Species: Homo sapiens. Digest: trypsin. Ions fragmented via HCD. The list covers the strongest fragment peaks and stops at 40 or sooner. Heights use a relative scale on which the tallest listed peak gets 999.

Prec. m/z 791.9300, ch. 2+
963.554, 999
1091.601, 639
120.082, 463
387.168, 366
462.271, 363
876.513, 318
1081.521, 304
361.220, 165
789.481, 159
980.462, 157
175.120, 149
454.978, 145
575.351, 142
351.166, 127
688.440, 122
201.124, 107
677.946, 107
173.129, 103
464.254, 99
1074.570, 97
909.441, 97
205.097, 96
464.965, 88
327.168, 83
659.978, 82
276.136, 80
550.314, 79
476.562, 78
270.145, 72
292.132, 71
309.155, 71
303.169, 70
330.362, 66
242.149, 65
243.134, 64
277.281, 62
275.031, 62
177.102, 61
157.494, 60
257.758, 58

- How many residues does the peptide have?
  15 residues in total.

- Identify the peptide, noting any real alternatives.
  {"LSSGFQSSTLLTSVR": "99%"}

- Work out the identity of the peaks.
  175.120 [y1]; 361.220 [y3]; 462.271 [y4]; 575.351 [y5]; 688.440 [y6]; 789.481 [y7]; 876.513 [y8]; 963.554 [y9]; 1091.601 [y10]; 201.124 [b2]; 1074.570 [y10-17]; 270.145 [b3-18]; 327.168 [b4-18]; 173.129 [a2]; 177.102 [GF-28 internal]; 205.097 [GF internal]; 276.136 [FQ internal]; 292.132 [SGF internal]; 120.082 [F immonium]

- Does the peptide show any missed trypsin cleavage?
  No missed cleavages.

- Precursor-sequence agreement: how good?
  The computed m/z is 791.9254; the error is therefore +5.8 ppm.

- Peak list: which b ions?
  b2.